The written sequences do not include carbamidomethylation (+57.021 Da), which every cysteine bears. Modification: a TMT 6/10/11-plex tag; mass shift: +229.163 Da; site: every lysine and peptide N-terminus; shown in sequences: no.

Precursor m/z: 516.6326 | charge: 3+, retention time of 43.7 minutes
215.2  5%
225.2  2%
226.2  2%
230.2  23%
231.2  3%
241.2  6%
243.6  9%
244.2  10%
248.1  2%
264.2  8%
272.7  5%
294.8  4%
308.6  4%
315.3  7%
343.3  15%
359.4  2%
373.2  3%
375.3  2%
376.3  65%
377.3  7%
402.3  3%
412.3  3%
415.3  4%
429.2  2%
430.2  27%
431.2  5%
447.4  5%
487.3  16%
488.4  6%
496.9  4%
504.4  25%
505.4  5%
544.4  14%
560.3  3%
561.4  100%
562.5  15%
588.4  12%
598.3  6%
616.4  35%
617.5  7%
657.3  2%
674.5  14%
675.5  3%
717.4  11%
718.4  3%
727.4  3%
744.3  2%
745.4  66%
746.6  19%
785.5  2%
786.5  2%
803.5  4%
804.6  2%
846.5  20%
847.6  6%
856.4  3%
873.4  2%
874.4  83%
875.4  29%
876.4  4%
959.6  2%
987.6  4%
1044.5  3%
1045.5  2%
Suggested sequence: LSWEELGQK (99%)
Elemental formula: C65[13C]8H116N14[15N]2O20 | Calculated monoisotopic mass: 1546.8761 Da | Precursor mass error: -0.1 ppm | Protein: Mucin-2 (Muc2, Q80Z19) | Residues: 1340-1348 | Observed mass: 1546.876 Da | Stretches of unproven order: none
Peak annotations: [(315.3, "a1"), (343.3, "b1"), (359.4, "y1-NH3"), (373.2, "b4(2+)"), (376.3, "y1"), (377.3, "y1 isotope"), (412.3, "b2-H2O"), (430.2, "b2"), (431.2, "b2 isotope"), (487.3, "y2-NH3"), (488.4, "y2-NH3 isotope"), (504.4, "y2"), (505.4, "y2 isotope"), (544.4, "y3-NH3"), (561.4, "y3"), (562.5, "y3 isotope"), (588.4, "a3"), (598.3, "b3-H2O"), (616.4, "b3"), (617.5, "b3 isotope"), (674.5, "y4"), (675.5, "y4 isotope"), (717.4, "a4"), (727.4, "b4-H2O"), (745.4, "b4"), (746.6, "b4 isotope"), (785.5, "y5-H2O"), (803.5, "y5"), (804.6, "y5 isotope"), (846.5, "a5"), (856.4, "b5-H2O"), (874.4, "b5"), (875.4, "b5 isotope"), (987.6, "b6"), (1044.5, "b7"), (1045.5, "b7 isotope")]

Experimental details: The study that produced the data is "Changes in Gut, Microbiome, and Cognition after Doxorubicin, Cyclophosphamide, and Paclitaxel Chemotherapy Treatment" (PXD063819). Material from Mus musculus was analysed. Mice were treated with chemotherapy (doxorubicin, cyclophosphamide and paclitaxel) to relate intestinal inflammation, gut microbiome changes and cognitive changes. Proteins were quantified in one TMT multiplex combining treated and control samples, split into basic-pH super-fractions. The peptides result from digestion with trypsin. Tandem mass spectra were obtained on Orbitrap Eclipse. Fragment masses are of low resolution, good to about 0.5 m/z.